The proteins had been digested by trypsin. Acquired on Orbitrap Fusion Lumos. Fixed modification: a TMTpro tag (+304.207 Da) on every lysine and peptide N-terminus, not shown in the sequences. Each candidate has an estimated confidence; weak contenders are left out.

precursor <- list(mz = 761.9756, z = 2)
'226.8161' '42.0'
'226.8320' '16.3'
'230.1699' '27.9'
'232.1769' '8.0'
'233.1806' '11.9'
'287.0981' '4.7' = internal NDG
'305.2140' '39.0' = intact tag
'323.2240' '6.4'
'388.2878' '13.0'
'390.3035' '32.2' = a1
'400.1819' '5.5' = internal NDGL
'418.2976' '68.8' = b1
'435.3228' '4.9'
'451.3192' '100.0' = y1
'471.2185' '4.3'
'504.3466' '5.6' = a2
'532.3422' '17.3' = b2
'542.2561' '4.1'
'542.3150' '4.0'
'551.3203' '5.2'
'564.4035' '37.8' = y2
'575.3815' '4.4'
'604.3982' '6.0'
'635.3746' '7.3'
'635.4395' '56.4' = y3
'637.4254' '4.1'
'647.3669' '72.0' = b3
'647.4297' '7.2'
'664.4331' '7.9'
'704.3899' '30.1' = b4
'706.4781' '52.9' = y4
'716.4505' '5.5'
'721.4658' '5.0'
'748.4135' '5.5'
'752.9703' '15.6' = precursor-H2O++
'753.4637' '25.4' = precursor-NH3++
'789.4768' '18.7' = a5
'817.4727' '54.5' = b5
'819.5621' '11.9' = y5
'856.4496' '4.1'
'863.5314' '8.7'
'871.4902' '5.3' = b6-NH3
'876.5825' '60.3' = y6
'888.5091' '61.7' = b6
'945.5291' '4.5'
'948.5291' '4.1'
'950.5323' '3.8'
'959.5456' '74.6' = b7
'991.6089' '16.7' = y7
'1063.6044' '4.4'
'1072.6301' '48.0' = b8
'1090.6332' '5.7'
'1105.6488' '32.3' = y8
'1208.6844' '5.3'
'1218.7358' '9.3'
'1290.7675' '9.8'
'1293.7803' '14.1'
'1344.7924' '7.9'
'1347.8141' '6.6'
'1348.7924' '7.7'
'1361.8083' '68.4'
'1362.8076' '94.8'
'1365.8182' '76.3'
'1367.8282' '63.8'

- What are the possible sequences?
  INDGLAAIK, 0.99

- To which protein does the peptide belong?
  Glutamine transport system substrate-binding protein (glnH, Q6MPM3), residues 236 to 244.

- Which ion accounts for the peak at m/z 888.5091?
  The peak at m/z 888.5091 belongs to b6, i.e. the first 6 residues (INDGLA), charge 1+.